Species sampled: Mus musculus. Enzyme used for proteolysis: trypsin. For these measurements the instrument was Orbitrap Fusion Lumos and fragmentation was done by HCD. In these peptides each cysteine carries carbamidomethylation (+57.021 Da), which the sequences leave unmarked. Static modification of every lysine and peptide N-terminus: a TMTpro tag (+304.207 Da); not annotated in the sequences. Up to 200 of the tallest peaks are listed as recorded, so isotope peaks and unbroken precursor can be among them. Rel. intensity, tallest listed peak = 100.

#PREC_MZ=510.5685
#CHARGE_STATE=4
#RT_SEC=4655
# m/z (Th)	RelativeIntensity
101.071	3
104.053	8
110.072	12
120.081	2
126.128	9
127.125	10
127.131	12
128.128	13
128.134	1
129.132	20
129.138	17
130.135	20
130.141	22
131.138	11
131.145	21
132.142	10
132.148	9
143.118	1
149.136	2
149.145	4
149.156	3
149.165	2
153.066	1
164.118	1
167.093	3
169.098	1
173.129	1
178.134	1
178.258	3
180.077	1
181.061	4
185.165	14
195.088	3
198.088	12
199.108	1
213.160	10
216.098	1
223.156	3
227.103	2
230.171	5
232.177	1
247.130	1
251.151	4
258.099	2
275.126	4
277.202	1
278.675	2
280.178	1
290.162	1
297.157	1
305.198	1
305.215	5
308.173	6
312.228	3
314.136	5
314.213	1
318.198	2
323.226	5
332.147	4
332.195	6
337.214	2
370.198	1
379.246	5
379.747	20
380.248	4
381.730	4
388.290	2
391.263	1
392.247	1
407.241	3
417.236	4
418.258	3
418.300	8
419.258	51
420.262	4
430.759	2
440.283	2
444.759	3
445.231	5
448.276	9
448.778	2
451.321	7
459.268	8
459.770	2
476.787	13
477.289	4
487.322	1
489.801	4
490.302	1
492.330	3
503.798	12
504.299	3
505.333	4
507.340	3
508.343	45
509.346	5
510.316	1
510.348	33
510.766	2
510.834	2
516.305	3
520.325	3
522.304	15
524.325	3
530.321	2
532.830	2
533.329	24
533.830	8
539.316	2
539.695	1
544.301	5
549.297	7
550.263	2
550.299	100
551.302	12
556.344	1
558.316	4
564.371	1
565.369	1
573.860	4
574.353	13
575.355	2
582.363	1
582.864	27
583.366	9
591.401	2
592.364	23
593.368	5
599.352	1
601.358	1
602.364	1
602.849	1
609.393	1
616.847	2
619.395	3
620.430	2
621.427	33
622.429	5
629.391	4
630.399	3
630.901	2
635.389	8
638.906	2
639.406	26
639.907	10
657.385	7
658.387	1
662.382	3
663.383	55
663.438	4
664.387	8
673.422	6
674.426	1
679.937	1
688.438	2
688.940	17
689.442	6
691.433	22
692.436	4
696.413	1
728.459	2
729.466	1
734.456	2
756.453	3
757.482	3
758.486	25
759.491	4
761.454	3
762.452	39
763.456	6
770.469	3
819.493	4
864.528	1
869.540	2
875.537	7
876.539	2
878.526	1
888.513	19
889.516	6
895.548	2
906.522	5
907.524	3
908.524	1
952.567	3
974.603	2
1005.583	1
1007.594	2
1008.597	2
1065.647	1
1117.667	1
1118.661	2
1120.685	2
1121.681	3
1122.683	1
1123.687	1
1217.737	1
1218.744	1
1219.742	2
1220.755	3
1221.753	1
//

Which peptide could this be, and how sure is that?
NMIVIVLGHHLGK
Confidence: 99%

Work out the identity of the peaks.
- imm M, 104.053
- imm H, 110.072
- reporter ion, 126.128
- reporter ion, 127.125
- reporter ion, 127.131
- reporter ion, 128.128
- reporter ion, 128.134
- reporter ion, 129.132
- reporter ion, 129.138
- reporter ion, 130.135
- reporter ion, 130.141
- reporter ion, 131.138
- reporter ion, 131.145
- reporter ion, 132.142
- reporter ion, 132.148
- internal GH-CO, 167.093
- internal IV-CO, 185.165
- internal GH, 195.088
- internal IV, 213.160
- internal HL-CO, 223.156
- internal HH-CO, 247.130
- internal HL, 251.151
- internal HH, 275.126
- whole tag, 305.215
- internal LGH, 308.173
- internal VIV, 312.228
- internal GHH, 332.147
- y4²⁺, 379.747
- y4²⁺ iso1, 380.248
- a1, 391.263
- internal VLGH, 407.241
- b1, 419.258
- b1 iso1, 420.262
- internal LGHH, 445.231
- y5²⁺, 448.276
- y5²⁺ iso1, 448.778
- y1, 451.321
- y6²⁺, 476.787
- y6²⁺ iso1, 477.289
- y2, 508.343
- y2 iso1, 509.346
- a2, 522.304
- b12³⁺, 530.321
- y7²⁺, 533.329
- y7²⁺ iso1, 533.830
- b2, 550.299
- b2 iso1, 551.302
- y8-NH3²⁺, 574.353
- y8²⁺, 582.864
- y8²⁺ iso1, 583.366
- y3, 621.427
- y3 iso1, 622.429
- a3, 635.389
- y9²⁺, 639.406
- y9²⁺ iso1, 639.907
- b3, 663.383
- b3 iso1, 664.387
- y10²⁺, 688.940
- y10²⁺ iso1, 689.442
- a4, 734.456
- y4, 758.486
- y4 iso1, 759.491
- b4, 762.452
- b4 iso1, 763.456
- b5, 875.537
- b5 iso1, 876.539
- y5-NH3, 878.526
- y5, 895.548
- y6, 952.567
- b6, 974.603
- y7, 1065.647

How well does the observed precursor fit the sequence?
Against the calculated m/z of 510.5665, the error is +3.8 ppm.

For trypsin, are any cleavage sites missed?
It has none.

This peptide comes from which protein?
Hemoglobin subunit beta-1 (Hbb-b1, P02088), residues 109 to 121 (other genes whose proteins hold it: 3).

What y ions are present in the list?
y1, y2, y3, y4, y5, y6, y7, y8, y9 and y10.